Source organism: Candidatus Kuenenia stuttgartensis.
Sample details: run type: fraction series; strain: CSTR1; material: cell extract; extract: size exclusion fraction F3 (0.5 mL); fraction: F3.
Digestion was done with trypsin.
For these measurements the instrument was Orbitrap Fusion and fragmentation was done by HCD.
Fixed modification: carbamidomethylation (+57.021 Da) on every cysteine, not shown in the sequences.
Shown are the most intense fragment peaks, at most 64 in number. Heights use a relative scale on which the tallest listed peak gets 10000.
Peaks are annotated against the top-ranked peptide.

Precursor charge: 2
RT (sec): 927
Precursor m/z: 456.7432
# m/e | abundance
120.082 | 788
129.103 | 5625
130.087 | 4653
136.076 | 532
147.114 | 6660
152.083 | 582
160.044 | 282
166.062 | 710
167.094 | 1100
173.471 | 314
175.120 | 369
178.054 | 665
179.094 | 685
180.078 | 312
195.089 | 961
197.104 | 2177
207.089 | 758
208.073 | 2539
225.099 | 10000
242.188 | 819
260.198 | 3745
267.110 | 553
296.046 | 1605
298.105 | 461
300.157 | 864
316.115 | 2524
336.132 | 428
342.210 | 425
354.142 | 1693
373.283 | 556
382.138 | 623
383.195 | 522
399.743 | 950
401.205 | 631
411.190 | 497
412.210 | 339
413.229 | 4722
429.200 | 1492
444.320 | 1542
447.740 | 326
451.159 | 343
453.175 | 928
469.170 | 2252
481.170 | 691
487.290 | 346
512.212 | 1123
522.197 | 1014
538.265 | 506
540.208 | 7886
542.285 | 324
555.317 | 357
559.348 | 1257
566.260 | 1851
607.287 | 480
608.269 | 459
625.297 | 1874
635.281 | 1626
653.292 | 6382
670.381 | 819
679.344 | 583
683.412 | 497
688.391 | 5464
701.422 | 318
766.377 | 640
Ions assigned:
y1 +K: 147.114
y2 +L: 260.198
y3 +L: 373.283
y4 +A: 444.320
y5 +D: 559.348
y6 +E: 688.391
y7++ +H: 413.229
b2 +SH: 225.099
b3 +E: 354.142
b4 +D: 469.170
b5 +A: 540.208
b6 +L: 653.292
b7 +L: 766.377
y1-H2O: 129.103
y1-NH3: 130.087
y2-H2O: 242.188
y6-H2O: 670.381
b2-H2O: 207.089
b3-H2O: 336.132
b4-H2O: 451.159
b5-H2O: 522.197
b6-H2O: 635.281
a2: 197.104
a5: 512.212
a6: 625.297
precursor-H2O++: 447.740
internal HE: 267.110
internal EDA-H2O: 298.105
internal DAL: 300.157
internal EDA: 316.115
internal HED: 382.138
internal EDAL: 429.200
internal HEDA: 453.175
Interpretation: SHEDALLK
Certainty: 99%
PTMs: none; Share of listed intensity explained: 79%; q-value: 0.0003; Protein match: DNA-directed RNA polymerase subunit beta (rpoB, Q1Q128); Residues: 288-295; Taxon: Kuenenia stuttgartiensis